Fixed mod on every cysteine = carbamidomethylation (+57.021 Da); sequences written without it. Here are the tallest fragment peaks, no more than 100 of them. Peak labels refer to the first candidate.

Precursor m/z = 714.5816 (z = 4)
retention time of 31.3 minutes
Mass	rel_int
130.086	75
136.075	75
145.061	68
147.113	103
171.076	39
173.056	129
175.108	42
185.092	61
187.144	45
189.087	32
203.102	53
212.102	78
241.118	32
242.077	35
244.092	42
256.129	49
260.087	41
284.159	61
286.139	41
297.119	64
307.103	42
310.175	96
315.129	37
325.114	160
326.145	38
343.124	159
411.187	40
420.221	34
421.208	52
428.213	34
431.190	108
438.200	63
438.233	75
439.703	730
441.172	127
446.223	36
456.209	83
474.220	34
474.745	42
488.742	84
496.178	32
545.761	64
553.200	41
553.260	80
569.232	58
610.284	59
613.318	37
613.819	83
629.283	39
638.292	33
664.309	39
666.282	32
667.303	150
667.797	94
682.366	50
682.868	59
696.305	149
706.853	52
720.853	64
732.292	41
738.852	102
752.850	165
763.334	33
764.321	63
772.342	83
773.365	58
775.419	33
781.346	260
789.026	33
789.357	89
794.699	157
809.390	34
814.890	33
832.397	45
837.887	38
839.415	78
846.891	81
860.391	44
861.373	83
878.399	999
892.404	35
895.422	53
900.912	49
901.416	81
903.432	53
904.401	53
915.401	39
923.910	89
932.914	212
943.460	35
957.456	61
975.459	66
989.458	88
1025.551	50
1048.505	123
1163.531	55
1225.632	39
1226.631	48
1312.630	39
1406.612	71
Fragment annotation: y1 +K = 147.113 | y2 +Y = 310.175 | y3 +Q = 438.233 | y4 +D = 553.260 | y5 +N = 667.303 | y6 +N = 781.346 | y7 +P = 878.399 | y7++ = 439.703 | y9 +GL = 1048.505 | y10 +D = 1163.531 | y12 +NE = 1406.612 | y13++ +H = 772.342 | y20+++ = 794.699 | y21+++ +L = 832.397 | b2 +GD = 173.056 | b3 +S = 260.087 | b5 +TL = 474.220 | b12 = 1312.630 | b15++ +HNE = 846.891 | b16++ +D = 904.401 | b17++ +G = 932.914 | b18++ +L = 989.458 | y1-NH3 = 130.086 | y3-H2O = 420.221 | y3-NH3 = 421.208 | y6-H2O = 763.334 | y6-NH3 = 764.321 | y7-H2O = 860.391 | y7-NH3 = 861.373 | y7-NH3++ = 431.190 | b3-H2O = 242.077 | b4-H2O = 343.124 | b5-H2O = 456.209 | b14-H2O++ = 773.365 | b15-H2O++ = 837.887 | b17-H2O++ = 923.910 | a2 = 145.061 | a5 = 446.223 | int(ST-H2O) = 171.076 | int(ST) = 189.087 | int(NP) = 212.102 | int(NE) = 244.092 | int(DGL) = 286.139 | int(PNN) = 326.145 | int(PNND) = 441.172 | int(HNED) = 496.178 | int(PNNDQ) = 569.232 | int(PM(+15.99)NRN) = 629.283 | int(PNNDQY) = 732.292 | imm. Y = 136.075
Ranking: {"GDSTLPM(+15.99)NRNPLHNEDGLPNNDQYK": "99%"}
Calculated monoisotopic mass: 2854.2940 Da | Precursor error: +1.1 ppm | Matched intensity: 65% | Backbone bonds with an ion: 16 of 24 | Protein's organism: Mus musculus | Observed mass: 2854.297 Da

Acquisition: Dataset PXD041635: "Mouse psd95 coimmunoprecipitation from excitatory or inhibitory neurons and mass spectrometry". The sample material stems from Mus musculus. The study identifies PSD95-associated proteins in excitatory versus inhibitory neurons of mouse brain. A Cre-dependent PSD95-GFP knock-in was expressed in CaMKII-positive excitatory or vGAT-positive inhibitory neurons, and PSD95 complexes were pulled down with a GFP nanobody for proteomic analysis. Experimental condition: genotype: PSD95-GFP knock-in, Cre in CaMKII excitatory neurons; neuron type: excitatory; extract: GFP nanobody pull-down of PSD95 complexes. Protease used: trypsin. How were the spectra acquired? On LTQ, using HCD.